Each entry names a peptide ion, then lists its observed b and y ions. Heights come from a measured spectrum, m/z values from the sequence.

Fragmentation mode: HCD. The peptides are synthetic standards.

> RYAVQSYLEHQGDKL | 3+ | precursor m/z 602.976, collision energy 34
132.102 / 0.62 y1,
260.197 / 0.22 y2,
309.672 / 0.08 b5²⁺,
375.224 / 1.00 y3,
391.209 / 0.29 b3,
490.277 / 0.72 b4,
560.304 / 0.25 y5,
618.336 / 0.38 b5,
688.341 / 0.21 b11²⁺,
697.363 / 0.28 y6,
705.368 / 0.59 b6,
774.365 / 0.18 b13²⁺,
826.405 / 0.28 y7,
868.431 / 0.33 b7,
939.489 / 0.16 y8,
981.515 / 0.12 b8,
1110.558 / 0.17 b9

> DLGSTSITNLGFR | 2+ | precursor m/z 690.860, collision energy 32
175.119 / 0.14 y1,
229.118 / 0.76 b2,
286.140 / 0.48 b3,
322.187 / 0.08 y2,
354.195 / 0.01 y6²⁺,
373.172 / 0.13 b4,
379.209 / 0.38 y3,
410.737 / 0.01 y7²⁺,
474.219 / 0.02 b5,
492.293 / 0.15 y4,
504.777 / 0.01 y9²⁺,
548.293 / 0.01 y10²⁺,
561.251 / 0.04 b6,
576.804 / 0.01 y11²⁺,
606.336 / 0.28 y5,
674.336 / 0.01 b7,
707.383 / 1.00 y6,
775.383 / 0.01 b8,
820.468 / 0.40 y7,
907.500 / 0.70 y8,
1002.510 / 0.01 b10,
1008.547 / 0.46 y9,
1095.579 / 0.17 y10,
1152.601 / 0.51 y11

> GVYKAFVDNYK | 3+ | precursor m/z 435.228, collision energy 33
147.113 / 0.25 y1,
157.097 / 0.24 b2,
310.176 / 0.29 y2,
320.160 / 0.03 b3,
424.219 / 0.35 y3,
448.255 / 0.02 b4,
492.761 / 0.25 y8²⁺,
519.293 / 0.13 b5,
539.246 / 0.72 y4,
574.293 / 0.05 y9²⁺,
638.314 / 0.36 y5,
666.361 / 0.14 b6,
785.383 / 0.40 y6,
856.420 / 1.00 y7,
984.515 / 0.07 y8

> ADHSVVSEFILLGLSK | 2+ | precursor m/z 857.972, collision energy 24
234.145 / 0.18 y2,
324.130 / 0.78 b3,
404.250 / 0.39 y4,
411.162 / 0.40 b4,
510.231 / 0.39 b5,
609.299 / 0.26 b6,
743.503 / 0.25 y7,
764.940 / 0.67 y14²⁺,
1106.646 / 0.67 y10,
1205.714 / 0.71 y11,
1304.782 / 0.18 y12,
1391.814 / 1.00 y13

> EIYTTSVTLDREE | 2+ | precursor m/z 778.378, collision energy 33
148.060 / 0.44 y1,
243.134 / 0.54 b2,
433.204 / 0.27 y3,
548.231 / 0.32 y4,
661.315 / 0.30 y5,
762.363 / 1.00 y6,
861.431 / 0.42 y7,
948.463 / 0.66 y8,
1049.511 / 0.67 y9,
1150.559 / 0.63 y10,
1313.622 / 0.42 y11

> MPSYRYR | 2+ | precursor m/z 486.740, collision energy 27
175.119 / 0.26 y1,
229.101 / 0.05 b2,
316.133 / 0.04 b3,
329.177 / 0.04 y4²⁺,
338.182 / 0.06 y2,
372.693 / 0.17 y5²⁺,
421.219 / 1.00 y6²⁺,
494.283 / 0.03 y3,
635.297 / 0.08 b5,
657.347 / 0.05 y4,
744.379 / 0.16 y5,
798.360 / 0.10 b6,
841.432 / 0.17 y6